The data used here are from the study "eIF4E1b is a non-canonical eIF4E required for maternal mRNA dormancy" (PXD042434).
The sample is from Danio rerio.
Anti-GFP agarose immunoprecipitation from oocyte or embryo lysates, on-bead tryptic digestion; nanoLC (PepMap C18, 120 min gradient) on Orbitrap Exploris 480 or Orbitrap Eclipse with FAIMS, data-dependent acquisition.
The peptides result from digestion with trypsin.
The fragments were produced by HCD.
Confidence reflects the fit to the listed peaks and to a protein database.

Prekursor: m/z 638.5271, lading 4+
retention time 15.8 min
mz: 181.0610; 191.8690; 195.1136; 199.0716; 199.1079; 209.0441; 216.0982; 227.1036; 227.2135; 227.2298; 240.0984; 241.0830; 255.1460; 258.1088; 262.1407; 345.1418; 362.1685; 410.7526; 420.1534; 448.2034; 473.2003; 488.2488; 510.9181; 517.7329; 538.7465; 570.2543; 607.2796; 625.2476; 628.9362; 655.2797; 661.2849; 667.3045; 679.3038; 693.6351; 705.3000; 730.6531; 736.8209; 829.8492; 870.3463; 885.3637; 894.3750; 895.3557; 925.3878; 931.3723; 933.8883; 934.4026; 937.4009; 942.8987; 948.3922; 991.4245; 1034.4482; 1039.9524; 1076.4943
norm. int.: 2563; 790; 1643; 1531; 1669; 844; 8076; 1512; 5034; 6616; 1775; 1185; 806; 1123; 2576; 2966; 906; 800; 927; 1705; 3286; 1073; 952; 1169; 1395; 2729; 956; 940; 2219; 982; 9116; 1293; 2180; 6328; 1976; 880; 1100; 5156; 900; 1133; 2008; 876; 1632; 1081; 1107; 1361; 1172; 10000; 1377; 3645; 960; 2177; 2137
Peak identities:
| m/z | ion |
|---|---|
| 195.1136 | PP internal |
| 199.0716 | b2-NH3 |
| 199.1079 | PE-CO internal |
| 216.0982 | b2 |
| 227.1036 | PE internal |
| 240.0984 | QE-H2O internal |
| 258.1088 | QE internal |
| 262.1407 | y2 |
| 345.1418 | b3 |
| 448.2034 | y4 |
| 473.2003 | b4 |
| 538.7465 | y9++ |
| 570.2543 | b5 |
| 607.2796 | y10++ |
| 625.2476 | PPEGED internal |
| 628.9362 | y17+++ |
| 661.2849 | y18+++ |
| 667.3045 | b6 |
| 679.3038 | y12++ |
| 693.6351 | y19+++ |
| 705.3000 | y6 |
| 736.8209 | y13++ |
| 829.8492 | y15++ |
| 885.3637 | y16-H2O++ |
| 894.3750 | y16++ |
| 931.3723 | y8-NH3 |
| 933.8883 | y17-H2O++ |
| 942.8987 | y17++ |
| 948.3922 | y8 |
| 991.4245 | y18++ |
| 1039.9524 | y19++ |
| 1076.4943 | y9 |
Top hit: SQEQPPPEGEDSGHKQDEQGEDK [confident]
Elemental formula: C102H155N31O46
Calculated mass: 2550.0742 Da
Bond coverage: 15 of 22
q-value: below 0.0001
Protein's organism: Danio rerio
Neutral mass: 2550.079 Da
Residues whose order the peaks leave open: S1-Q2, G9-E10, S12-G13, Q16-D17, E18-Q19, G20-E21, D22-K23